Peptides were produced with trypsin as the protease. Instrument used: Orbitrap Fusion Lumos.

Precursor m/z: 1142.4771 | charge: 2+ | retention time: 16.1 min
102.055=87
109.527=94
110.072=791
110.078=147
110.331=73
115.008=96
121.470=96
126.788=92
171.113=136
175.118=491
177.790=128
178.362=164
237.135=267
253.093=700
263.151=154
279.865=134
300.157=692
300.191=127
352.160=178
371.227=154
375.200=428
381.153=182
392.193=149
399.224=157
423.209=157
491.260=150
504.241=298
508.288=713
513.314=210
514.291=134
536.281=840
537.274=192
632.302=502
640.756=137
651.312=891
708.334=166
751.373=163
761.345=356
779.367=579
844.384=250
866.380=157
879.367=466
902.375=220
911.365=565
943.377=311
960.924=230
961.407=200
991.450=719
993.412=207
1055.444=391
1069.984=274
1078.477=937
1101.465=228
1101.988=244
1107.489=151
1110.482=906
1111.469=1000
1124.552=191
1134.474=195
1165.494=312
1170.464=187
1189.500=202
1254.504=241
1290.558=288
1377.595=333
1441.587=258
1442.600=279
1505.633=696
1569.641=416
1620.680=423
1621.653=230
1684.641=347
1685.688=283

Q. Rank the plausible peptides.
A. LGEVHDGASTM[Oxidation]DFM[Oxidation]EQEAER
Estimated probability: 0.99

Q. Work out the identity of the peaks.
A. 175.118 = y1; 375.200 = y3; 504.241 = y4; 632.302 = y5; 761.345 = y6; 1055.444 = y8; 1170.464 = y9; 943.377 = y16^2; 171.113 = b2; 300.157 = b3; 399.224 = b4; 536.281 = b5; 651.312 = b6; 708.334 = b7; 779.367 = b8; 844.384 = y7-CH4SO; 991.450 = y8-CH4SO; 1441.587 = y12-CH4SO; 371.227 = a4; 508.288 = a5; 751.373 = a8; 1110.482 = parent-CH4SO^2; 352.160 = internal VHD; 381.153 = internal HDGA; 102.055 = imm(E); 110.072 = imm(H); 1442.600 = y12-CH4SO M+1

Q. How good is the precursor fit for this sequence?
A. We calculate m/z 1142.4783, so the error is -1.0 ppm.

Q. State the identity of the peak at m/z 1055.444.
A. The peak at m/z 1055.444 is the ion y8, which here means the last 8 residues (FMEQEAER), charge 1+.

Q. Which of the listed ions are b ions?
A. b2, b3, b4, b5, b6, b7 and b8.

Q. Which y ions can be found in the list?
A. y1, y3, y4, y5, y6, y8, y9 and y16.